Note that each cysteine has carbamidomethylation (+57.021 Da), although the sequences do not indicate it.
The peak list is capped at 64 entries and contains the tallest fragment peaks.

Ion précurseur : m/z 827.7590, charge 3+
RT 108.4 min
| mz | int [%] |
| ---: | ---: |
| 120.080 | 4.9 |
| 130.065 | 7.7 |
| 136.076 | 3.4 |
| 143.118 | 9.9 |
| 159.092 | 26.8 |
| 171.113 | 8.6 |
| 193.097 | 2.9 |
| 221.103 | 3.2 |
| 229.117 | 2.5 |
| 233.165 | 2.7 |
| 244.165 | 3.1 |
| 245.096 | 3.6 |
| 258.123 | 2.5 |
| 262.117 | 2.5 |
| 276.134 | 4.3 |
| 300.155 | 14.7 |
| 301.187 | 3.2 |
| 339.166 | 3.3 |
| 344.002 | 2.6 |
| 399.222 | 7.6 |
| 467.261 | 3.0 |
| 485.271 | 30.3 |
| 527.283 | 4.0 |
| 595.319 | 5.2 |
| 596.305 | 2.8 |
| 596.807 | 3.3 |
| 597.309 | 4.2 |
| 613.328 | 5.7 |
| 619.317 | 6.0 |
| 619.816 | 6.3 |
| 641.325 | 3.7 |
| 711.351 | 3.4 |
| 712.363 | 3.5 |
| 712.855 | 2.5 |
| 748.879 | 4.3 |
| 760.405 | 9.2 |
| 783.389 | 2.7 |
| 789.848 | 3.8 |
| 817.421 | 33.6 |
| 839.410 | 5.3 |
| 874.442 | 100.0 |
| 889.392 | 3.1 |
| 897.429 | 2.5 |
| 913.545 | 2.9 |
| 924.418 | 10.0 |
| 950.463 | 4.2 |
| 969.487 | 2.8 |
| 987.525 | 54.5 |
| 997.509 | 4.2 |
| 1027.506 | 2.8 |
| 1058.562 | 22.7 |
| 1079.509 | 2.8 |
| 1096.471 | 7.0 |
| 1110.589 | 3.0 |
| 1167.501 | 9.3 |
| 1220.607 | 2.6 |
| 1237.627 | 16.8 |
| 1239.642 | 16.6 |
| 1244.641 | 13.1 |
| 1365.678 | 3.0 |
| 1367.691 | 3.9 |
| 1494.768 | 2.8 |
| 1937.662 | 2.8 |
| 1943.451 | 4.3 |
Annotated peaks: 244.165 [y2 +PK]; 301.187 [y3 +G]; 485.271 [y5 +PS]; 613.328 [y6 +Q]; 760.405 [y7 +F]; 817.421 [y8 +G]; 874.442 [y9 +G]; 987.525 [y10 +L]; 1058.562 [y11 +A]; 1244.641 [y12 +W]; 171.113 [b2 +AV]; 300.155 [b3 +E]; 399.222 [b4 +V]; 527.283 [b5 +Q]; 641.325 [b6 +N]; 1237.627 [b11]; 619.317 [b11^2+]; 467.261 [y5-18]; 595.319 [y6-18]; 596.305 [y6-17]; 969.487 [y18-17^2+]; 1220.607 [b11-17]; 143.118 [a2]; 229.117 [VE internal]; 245.096 [PM[Oxidation] internal]; 258.123 [WA internal]; 262.117 [GGF internal]; 276.134 [FQ internal]; 339.166 [PSGP internal]; 120.080 [immonium F]; 159.092 [immonium W]; 619.816 [b11^2+ isotope]
Best match: AVEVQNKPM[Oxidation]IE[Dehydrated]WALGGFQPSGPK
Confidence in the match: 0.85
Also possible: none
Modifications: oxidation on M9 and dehydration on E11
Precursor mass error: +1.2 ppm
Explained intensity: 75%
Species: Homo sapiens

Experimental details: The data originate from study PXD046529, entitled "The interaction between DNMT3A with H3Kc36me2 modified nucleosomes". In terms of species, the sample is from Homo sapiens. The sample: material: recombinant DNMT3A1 (1-427) in complex with H3Kc36me2 nucleosomes; treatment: EDC/sulfo-NHS cross-linking; extract: gel bands above DNMT3A1 1-427, tryptic digest. Proteins were subjected to digestion with trypsin. The instrument was Orbitrap Fusion Lumos.